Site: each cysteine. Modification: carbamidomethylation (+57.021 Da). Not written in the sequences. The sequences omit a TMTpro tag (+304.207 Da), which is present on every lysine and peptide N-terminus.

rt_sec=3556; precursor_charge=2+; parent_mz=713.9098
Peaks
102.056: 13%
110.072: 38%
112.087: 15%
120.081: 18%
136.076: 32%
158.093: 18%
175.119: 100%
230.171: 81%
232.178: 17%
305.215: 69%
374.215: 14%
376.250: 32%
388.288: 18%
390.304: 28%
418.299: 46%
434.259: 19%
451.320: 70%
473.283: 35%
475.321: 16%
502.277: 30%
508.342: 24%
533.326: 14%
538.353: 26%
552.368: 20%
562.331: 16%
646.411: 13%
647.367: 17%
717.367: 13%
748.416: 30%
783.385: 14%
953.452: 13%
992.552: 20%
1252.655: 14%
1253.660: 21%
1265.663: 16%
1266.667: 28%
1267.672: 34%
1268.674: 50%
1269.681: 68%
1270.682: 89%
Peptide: AWLEDGK (favoured) / LDILTFNMR (outside chance)
More than one peptide fits the precursor and some of the fragments.
Fragment assignments (best match):
- E immonium, 102.056
- intact tag, 305.215
- b1, 376.250
- y1, 451.320
- y2, 508.342
- b2, 562.331

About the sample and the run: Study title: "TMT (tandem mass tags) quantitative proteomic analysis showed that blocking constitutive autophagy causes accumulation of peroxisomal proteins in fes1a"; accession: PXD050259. Taxon: Arabidopsis thaliana. The sample: material: seedlings; medium: MS solid medium. Digestion enzyme: trypsin. Spectra from Q Exactive HF, fragmentation method HCD.